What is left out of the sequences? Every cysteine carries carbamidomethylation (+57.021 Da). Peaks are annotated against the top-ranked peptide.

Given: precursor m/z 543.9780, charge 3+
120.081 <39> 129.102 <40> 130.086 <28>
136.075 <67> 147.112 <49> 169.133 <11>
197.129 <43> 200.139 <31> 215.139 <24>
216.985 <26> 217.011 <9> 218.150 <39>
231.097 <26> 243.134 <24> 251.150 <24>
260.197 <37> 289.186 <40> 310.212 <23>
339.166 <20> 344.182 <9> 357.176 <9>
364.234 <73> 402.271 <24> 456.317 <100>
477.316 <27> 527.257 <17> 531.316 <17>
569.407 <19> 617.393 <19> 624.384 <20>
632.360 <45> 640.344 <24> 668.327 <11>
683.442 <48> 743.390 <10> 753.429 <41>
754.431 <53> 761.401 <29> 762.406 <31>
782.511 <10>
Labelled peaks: y1-H2O at 129.10; y1-NH3 at 130.09; imm(Y) at 136.08; y1 at 147.11; a2 at 215.14; b2 at 243.13; y2 at 260.20; int. IPV at 310.21; b3-H2O at 339.17; b3 at 357.18; y4 at 456.32; b7-NH3 at 668.33; y6 at 683.44; y7 at 782.51
Peptide matches: {"IENLTGGYVNIPVLK": "almost certain, 99%"}
Modifications: none
Theoretical neutral mass: 1628.9138 Da
Precursor mass error: -1.0 ppm
Share of listed intensity explained: 40%
Backbone bonds with an ion: 7 of 14
Protein: ABC transporter ATP-binding protein (IGS65_005805, A0AAX1K0Q1)
Neutral mass: 1628.912 Da
Order taken from the database: I1-E2, L4-Y8, N10-I11, P12-V13

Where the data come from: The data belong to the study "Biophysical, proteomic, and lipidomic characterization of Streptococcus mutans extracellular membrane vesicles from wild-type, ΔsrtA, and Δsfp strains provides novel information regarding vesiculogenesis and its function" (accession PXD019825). Species sampled: Streptococcus mutans serotype C. Experimental condition: material: cytoplasmic membrane; medium: Terleckyj defined medium; genotype: sfp deletion. enzyme=trypsin. The mass spectrometer was Q Exactive HF.